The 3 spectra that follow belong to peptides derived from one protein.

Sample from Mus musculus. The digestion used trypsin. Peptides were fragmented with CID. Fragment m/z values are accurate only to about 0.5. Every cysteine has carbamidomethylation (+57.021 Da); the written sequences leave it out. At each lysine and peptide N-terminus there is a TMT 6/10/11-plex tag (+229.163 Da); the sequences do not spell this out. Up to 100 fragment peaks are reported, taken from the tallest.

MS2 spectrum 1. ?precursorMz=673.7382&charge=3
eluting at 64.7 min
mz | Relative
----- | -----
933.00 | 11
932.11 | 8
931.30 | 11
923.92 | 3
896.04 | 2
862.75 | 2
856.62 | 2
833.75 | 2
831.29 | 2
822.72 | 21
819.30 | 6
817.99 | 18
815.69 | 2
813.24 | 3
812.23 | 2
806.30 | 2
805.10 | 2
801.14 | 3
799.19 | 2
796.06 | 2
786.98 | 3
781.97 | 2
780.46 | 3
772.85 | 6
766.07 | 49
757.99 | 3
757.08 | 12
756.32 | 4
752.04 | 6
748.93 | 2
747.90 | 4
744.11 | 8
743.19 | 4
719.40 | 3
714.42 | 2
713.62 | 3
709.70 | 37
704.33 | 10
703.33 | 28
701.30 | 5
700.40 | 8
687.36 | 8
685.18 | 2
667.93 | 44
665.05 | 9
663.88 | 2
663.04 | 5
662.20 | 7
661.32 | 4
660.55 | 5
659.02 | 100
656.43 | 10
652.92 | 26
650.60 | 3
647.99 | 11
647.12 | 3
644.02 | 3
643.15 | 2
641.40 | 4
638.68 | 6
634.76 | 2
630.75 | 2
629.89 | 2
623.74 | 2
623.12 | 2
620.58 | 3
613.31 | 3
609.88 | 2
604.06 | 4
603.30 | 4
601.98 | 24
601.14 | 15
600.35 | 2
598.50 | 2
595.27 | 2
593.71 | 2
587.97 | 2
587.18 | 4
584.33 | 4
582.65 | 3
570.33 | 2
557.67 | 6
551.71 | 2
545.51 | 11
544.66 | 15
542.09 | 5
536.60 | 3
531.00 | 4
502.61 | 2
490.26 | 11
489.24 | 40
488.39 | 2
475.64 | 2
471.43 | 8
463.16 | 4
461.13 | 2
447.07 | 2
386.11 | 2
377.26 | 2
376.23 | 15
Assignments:
m/z 376.23: y1
m/z 377.26: y1 iso1
m/z 471.43: b6++
m/z 489.24: y2
m/z 490.26: y2 iso1
m/z 544.66: b7++
m/z 601.14: b8++
m/z 659.02: b9++
m/z 703.33: y4
m/z 704.33: y4 iso1
m/z 709.70: b10++
m/z 757.08: b11-H2O++
m/z 766.07: b11++
m/z 822.72: b12++
m/z 931.30: y6
m/z 932.11: y6 iso1
ID: RPTTQQFIDTIIK [high]

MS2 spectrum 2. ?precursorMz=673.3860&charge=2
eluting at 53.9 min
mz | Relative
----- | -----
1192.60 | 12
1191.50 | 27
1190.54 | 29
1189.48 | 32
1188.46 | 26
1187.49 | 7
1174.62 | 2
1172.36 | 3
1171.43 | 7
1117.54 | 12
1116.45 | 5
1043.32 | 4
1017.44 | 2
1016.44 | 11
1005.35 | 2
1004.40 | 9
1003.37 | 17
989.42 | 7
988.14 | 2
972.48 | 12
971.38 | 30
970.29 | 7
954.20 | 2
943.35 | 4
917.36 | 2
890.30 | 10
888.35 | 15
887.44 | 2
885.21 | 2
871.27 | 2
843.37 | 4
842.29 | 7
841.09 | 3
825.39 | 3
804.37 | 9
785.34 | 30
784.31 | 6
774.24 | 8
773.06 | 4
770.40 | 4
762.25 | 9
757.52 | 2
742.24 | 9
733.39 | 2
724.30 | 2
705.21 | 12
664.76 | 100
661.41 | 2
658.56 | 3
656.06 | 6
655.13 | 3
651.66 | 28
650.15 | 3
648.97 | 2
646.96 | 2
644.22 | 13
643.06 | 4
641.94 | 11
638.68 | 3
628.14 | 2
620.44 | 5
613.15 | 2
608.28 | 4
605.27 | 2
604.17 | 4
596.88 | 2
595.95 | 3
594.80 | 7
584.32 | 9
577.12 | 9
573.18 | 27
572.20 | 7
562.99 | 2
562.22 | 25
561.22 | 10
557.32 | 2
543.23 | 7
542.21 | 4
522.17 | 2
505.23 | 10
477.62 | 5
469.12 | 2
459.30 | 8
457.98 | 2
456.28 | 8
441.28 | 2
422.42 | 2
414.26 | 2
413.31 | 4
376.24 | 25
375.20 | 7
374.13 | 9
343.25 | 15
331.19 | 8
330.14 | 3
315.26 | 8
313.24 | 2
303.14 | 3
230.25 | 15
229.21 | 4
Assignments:
m/z 303.14: y2
m/z 315.26: a1
m/z 343.25: b1
m/z 374.13: y3
m/z 456.28: b2
m/z 584.32: b3
m/z 604.17: y5
m/z 664.76: parent-H2O++
m/z 742.24: b5
m/z 762.25: y7
m/z 825.39: b6-H2O
m/z 890.30: y8
m/z 1003.37: y9
m/z 1004.40: y9 iso1
m/z 1171.43: b9
m/z 1172.36: b9 iso1
ID: LLQSATEAQR [high]

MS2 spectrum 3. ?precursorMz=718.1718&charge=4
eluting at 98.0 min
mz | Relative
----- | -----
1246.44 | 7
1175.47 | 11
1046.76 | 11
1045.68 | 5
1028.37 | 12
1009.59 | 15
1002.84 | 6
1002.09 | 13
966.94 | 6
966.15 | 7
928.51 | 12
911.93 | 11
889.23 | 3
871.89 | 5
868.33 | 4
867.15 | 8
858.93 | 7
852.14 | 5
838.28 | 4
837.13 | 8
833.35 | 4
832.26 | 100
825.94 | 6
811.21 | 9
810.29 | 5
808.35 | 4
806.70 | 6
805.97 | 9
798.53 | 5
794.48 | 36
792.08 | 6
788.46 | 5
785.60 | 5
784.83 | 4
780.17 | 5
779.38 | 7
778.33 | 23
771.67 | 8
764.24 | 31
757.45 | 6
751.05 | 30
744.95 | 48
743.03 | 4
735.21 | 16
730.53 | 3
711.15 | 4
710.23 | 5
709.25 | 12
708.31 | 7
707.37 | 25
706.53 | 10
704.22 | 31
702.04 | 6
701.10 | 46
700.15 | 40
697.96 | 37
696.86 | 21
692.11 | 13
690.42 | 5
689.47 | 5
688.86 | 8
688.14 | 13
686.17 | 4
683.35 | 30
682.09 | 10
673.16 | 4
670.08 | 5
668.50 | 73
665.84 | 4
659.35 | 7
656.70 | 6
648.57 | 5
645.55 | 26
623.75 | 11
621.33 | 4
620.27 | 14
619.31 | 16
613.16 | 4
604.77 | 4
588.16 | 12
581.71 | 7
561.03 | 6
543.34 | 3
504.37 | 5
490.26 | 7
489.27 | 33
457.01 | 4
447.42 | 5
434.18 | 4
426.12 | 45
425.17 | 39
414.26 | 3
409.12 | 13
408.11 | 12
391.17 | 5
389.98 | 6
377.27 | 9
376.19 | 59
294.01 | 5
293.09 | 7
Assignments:
m/z 376.19: y1
m/z 377.27: y1 iso1
m/z 414.26: b2
m/z 489.27: y2
m/z 490.26: y2 iso1
m/z 645.55: b9++
m/z 697.96: y14+++
m/z 707.37: b5
m/z 708.31: b5 iso1
m/z 778.33: b6
m/z 779.38: b6 iso1
m/z 805.97: b12-NH3++ or b12-H2O++
m/z 928.51: b14++
m/z 1002.09: b15++
m/z 1045.68: b16++
m/z 1046.76: y14++
ID: LAPPVAPGKPQLDLFSCMLK [high]

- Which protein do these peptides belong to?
  BMP/retinoic acid-inducible neural-specific protein 1 (Brinp1, Q920P3).

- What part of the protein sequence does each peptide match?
  RPTTQQFIDTIIK (111-123), LLQSATEAQR (344-353), LAPPVAPGKPQLDLFSCMLK (705-724).

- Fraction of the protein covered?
  A total of 43 of 760 residues (6%).